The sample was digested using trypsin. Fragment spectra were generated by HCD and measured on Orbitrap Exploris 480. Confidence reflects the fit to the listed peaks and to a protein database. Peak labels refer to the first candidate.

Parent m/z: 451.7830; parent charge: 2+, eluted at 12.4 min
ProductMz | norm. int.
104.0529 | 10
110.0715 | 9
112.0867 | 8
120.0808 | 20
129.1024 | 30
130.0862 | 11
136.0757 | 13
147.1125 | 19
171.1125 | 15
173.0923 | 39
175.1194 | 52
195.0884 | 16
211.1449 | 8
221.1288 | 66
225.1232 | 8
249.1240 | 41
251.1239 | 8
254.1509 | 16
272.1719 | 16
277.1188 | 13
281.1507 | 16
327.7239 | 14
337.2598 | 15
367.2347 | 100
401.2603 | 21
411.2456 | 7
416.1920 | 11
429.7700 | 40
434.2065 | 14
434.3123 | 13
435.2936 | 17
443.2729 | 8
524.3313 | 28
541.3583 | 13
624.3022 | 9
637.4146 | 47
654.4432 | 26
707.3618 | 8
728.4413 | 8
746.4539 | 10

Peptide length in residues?
7 residues long.

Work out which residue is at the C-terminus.
Arginine, i.e. R.

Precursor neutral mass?
Subtract 1.00728 from the m/z and multiply the result by 2: 901.551 Da.

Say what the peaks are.
R-NH3 immonium = 112.0867, F immonium = 120.0808, y1 = 175.1194, a2 = 221.1288, b2 = 249.1240, y2 = 272.1719, y5++ = 327.7239, y6++ = 401.2603, y3-NH3 = 411.2456, parent-NH3++ = 443.2729, y4-NH3 = 524.3313, y4 = 541.3583, y5-NH3 = 637.4146, y5 = 654.4432, b6 = 728.4413

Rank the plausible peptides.
TFLIRPR, fairly confident

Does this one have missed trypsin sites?
No site was missed.

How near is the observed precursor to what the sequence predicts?
By calculation the m/z is 451.7822, which means an error of +1.9 ppm.

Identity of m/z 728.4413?
mz=728.4413; ion=b6; description=the first 6 residues (TFLIRP), charge 1+

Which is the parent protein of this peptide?
Cell shape-determining protein MreB (mreB, A0A1M6FJQ7, Desulfofundulus thermosubterraneus), residues 96 to 102.